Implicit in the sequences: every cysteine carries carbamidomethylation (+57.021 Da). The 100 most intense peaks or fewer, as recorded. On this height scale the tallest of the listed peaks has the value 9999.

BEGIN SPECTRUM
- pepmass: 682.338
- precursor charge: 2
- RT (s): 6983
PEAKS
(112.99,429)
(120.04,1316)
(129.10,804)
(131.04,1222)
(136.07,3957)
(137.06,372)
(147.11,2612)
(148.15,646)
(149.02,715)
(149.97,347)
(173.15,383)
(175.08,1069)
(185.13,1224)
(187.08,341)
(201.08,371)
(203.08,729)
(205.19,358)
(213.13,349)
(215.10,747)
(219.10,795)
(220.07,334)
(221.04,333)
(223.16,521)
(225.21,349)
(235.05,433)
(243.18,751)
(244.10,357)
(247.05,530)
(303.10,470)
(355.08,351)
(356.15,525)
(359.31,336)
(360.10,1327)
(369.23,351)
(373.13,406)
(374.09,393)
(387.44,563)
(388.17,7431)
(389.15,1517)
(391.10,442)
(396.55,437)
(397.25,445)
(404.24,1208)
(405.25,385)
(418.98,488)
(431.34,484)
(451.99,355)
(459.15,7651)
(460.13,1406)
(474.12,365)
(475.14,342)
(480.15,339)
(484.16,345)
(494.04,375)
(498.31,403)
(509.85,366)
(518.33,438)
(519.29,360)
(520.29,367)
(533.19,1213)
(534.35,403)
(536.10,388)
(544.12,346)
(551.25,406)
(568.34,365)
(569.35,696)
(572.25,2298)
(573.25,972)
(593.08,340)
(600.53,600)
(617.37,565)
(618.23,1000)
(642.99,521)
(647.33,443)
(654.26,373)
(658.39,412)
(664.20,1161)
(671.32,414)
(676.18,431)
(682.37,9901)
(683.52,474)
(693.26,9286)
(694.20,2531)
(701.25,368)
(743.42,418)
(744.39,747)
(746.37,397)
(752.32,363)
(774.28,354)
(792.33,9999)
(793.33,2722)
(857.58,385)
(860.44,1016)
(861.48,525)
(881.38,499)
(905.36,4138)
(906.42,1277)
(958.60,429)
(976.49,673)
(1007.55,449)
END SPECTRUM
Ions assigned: 136.07 is Y immonium, 175.08 is y1, 303.10 is y2, 360.10 is a3, 388.17 is b3, 389.15 is b3 isotope, 404.24 is y3, 405.25 is y3 isotope, 459.15 is b4, 460.13 is b4 isotope, 533.19 is y4, 534.35 is y4 isotope, 572.25 is b5, 573.25 is b5 isotope, 671.32 is b6, 693.26 is y5, 694.20 is y5 isotope, 774.28 is y6-H2O, 792.33 is y6, 793.33 is y6 isotope, 905.36 is y7, 906.42 is y7 isotope, 976.49 is y8
Peptide matches:
* [Gln->pyro-Glu]-QLYALVCETQR	0.99
Mods: cyclisation to pyroglutamate on the N-terminus
Bond coverage: 8 of 10
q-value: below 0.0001
Observed mass: 1362.661 Da
Order not shown by the fragments: Q1-Y3

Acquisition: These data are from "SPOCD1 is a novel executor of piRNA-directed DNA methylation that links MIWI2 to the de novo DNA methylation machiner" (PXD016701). This sample is of Mus musculus origin. Recorded for this sample: material: foetal testis; time: embryonic day 16.5; genotype: Spocd1 HA-tagged (Spocd1HA/+); treatment: benzonase; extract: anti-HA immunoprecipitation. The proteins were cleaved with trypsin. These are HCD spectra acquired on Orbitrap Fusion Lumos. Fragment tolerance: 0.5 m/z.